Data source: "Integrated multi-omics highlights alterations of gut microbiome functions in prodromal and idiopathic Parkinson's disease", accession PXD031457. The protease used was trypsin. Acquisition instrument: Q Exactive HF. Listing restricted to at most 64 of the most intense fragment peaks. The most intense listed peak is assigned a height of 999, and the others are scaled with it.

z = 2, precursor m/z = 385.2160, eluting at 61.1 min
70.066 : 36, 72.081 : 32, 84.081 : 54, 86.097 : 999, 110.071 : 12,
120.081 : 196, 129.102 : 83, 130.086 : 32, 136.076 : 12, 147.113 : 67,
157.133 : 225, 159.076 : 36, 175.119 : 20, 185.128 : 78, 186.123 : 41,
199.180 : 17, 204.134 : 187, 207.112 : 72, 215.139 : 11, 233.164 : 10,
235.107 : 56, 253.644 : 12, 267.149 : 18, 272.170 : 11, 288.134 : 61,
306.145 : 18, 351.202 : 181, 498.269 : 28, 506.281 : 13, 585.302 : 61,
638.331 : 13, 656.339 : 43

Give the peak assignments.
ion	m/z
y(1)	147.113
y(2)	204.134
y(3)	351.202
y(4)	498.269
y(5)	585.302
y(6)	656.339
b(2)	185.128
y(1)-H2O	129.102
y(1)-NH3	130.086
y(2)-H2O	186.123
y(6)-H2O	638.331
a(2)	157.133
int(AS)	159.076
int(SF-CO)	207.112
int(SF)	235.107
int(ASF-H2O)	288.134
int(ASF)	306.145
K-NH3 immonium	84.081
L/I immonium	86.097
F immonium	120.081

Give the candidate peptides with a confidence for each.
LASFFGK
Estimated probability: 0.99
Other candidates: none

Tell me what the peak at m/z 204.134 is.
m/z 204.134 is identified as y(2), representing the last 2 residues (GK), charge 1+.